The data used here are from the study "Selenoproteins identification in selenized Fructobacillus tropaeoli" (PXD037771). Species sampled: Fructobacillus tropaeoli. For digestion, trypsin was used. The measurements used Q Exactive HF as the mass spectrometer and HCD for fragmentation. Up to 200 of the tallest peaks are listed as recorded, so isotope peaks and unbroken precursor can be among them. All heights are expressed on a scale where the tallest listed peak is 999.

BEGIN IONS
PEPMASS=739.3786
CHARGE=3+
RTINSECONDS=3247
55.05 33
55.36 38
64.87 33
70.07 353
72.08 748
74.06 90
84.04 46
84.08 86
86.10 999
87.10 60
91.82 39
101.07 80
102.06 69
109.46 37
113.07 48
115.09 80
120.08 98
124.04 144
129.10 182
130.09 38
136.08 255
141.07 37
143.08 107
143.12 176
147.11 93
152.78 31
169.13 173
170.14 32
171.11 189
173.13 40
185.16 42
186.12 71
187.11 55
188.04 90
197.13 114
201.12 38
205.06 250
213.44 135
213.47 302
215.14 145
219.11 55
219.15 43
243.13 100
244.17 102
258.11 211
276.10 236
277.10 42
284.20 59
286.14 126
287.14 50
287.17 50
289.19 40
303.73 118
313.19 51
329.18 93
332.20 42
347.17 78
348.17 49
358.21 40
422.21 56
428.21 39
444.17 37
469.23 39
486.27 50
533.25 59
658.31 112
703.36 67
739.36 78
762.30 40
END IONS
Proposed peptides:
- AVIEQNGQLTVIEYGDQNPK | 0.90
Mods: none
Molecular formula: C96H154N26O34
Mass error: +0.9 ppm
Intensity explained: 58%
Cleavages seen: 7 of 19
Neutral mass: 2215.114 Da
Order not fixed by the main ion series: A1-V2, E4-Y14, G15-D16
Interpreted peaks: 70.07 imm P | 72.08 imm V | 74.06 y1^2 | 84.04 imm E-H2O | 84.08 imm K-NH3 | 86.10 imm L/I | 87.10 imm L/I M+1 | 101.07 imm Q | 102.06 imm E | 129.10 y1-H2O | 130.09 y1-NH3 | 136.08 imm Y | 143.12 a2 | 147.11 y1 | 171.11 b2 | 173.13 TV-CO internal | 197.13 LT-H2O internal | 201.12 TV internal | 215.14 LT internal | 243.13 IE internal | 244.17 y2 | 258.11 EQ internal | 284.20 b3 | 358.21 y3 | 469.23 y4-NH3 | 486.27 y4 | 658.31 y6